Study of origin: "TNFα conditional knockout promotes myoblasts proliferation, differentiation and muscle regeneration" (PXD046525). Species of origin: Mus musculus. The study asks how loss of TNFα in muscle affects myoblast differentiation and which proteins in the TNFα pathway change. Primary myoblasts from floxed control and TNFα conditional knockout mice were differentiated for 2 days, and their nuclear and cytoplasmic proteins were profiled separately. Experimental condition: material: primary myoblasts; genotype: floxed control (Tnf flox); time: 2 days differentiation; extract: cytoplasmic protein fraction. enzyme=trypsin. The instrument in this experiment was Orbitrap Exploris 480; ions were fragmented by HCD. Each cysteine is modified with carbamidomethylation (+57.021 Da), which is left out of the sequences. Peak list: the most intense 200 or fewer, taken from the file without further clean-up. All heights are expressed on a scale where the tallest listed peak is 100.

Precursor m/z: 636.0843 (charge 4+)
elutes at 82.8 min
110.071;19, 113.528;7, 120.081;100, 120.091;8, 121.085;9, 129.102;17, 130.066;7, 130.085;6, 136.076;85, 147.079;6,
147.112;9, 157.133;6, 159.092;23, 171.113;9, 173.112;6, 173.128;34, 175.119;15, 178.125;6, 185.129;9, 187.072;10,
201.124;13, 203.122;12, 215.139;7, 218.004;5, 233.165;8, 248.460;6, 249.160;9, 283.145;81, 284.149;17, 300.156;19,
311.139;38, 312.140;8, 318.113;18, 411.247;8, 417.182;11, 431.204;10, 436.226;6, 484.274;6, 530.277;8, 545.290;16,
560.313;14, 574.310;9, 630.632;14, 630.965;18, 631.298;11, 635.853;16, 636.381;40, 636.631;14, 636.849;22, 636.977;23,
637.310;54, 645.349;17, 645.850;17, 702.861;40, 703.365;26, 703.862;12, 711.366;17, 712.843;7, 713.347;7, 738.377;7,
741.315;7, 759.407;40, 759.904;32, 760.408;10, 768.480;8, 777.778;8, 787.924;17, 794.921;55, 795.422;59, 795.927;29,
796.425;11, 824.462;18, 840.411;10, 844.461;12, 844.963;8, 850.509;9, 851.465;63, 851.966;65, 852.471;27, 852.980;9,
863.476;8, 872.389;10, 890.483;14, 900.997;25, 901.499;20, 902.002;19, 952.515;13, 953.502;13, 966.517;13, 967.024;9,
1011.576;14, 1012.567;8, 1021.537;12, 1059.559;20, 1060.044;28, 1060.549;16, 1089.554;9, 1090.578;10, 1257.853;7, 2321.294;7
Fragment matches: 175.119 y1+, 411.247 y3+, 574.310 y4+, 711.366 y5+, 824.462 y6+, 952.515 y7+, 545.290 y8++, 645.349 y10++, 702.861 y11++, 759.407 y12++, 794.921 y13++, 530.277 y13+++, 851.465 y14++, 900.997 y15++, 966.517 y16++, 1059.559 y18++, 311.139 b2+, 283.145 a2+, 157.133 int(LA-CO), 171.113 int(IG), 173.128 int(SI-CO), 185.129 int(LA), 187.072 int(GE), 201.124 int(SI), 300.156 int(IGE), 318.113 int(GEM), 417.182 int(GEMV), 110.071 immonium H, 120.081 immonium F, 136.076 immonium Y, 121.085 immonium F isotope, 284.149 a2+ isotope, 312.140 b2+ isotope, 645.850 y10++ isotope, 703.365 y11++ isotope, 703.862 y11++ 2nd isotope, 759.904 y12++ isotope, 760.408 y12++ 2nd isotope, 795.422 y13++ isotope, 795.927 y13++ 2nd isotope, 796.425 y13++ 3rd isotope, 851.966 y14++ isotope, 852.471 y14++ 2nd isotope, 852.980 y14++ 3rd isotope, 901.499 y15++ isotope, 902.002 y15++ 2nd isotope, 967.024 y16++ isotope
ID: FYIGEMVLAIDSIHQLHYVHR (very high, 99%)
Molecular formula: C118H177N31O30S | Theoretical neutral mass: 2540.2998 Da | Precursor mass error: +3.2 ppm | Bonds covered: 16 of 20 | Protein: Serine/threonine-protein kinase MRCK beta (Cdc42bpb, Q7TT50) | Residues: 179-199 | Observed mass: 2540.308 Da